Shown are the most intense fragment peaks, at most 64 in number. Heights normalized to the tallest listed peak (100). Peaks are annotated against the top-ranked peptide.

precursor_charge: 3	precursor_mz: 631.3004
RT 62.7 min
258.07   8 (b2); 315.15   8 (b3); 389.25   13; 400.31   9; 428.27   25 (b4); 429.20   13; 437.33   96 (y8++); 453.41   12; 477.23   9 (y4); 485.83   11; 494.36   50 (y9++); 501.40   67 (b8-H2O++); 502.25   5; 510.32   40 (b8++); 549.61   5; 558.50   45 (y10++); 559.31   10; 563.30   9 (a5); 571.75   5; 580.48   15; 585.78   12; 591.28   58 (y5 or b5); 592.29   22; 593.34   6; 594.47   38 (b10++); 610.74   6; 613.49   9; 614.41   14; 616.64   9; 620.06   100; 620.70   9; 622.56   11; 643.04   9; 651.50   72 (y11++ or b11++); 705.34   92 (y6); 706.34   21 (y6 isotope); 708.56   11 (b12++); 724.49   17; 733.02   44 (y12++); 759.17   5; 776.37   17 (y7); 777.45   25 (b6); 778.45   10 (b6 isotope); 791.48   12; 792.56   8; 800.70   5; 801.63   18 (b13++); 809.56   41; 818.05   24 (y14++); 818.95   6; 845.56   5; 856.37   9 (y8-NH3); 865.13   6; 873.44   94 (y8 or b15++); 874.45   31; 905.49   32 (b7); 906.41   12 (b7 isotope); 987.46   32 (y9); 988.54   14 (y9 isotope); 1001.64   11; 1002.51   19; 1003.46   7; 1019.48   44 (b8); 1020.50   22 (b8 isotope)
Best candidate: WAGIYWQNPANNWGSK
Chance of being right: 99%
PTMs: none
Formula: C89H118N24O23
Cleavages seen: 10 of 15
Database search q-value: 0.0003
Precursor neutral mass: 1890.879 Da
Stretches of unproven order: W1-A2, Y5-W6, G14-K16

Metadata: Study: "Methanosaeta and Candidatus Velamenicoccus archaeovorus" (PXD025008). The sample: run type: fraction series; organism: Methanosaeta and Candidatus Velamenicoccus archaeovorus (enrichment culture); material: cells; medium: methanogenic medium with limonene as carbon source; fraction: gel slice 10. Digest: trypsin. Instrument: LTQ Orbitrap Velos, CID. Fragments were measured at unit resolution, so match them within 0.5 m/z.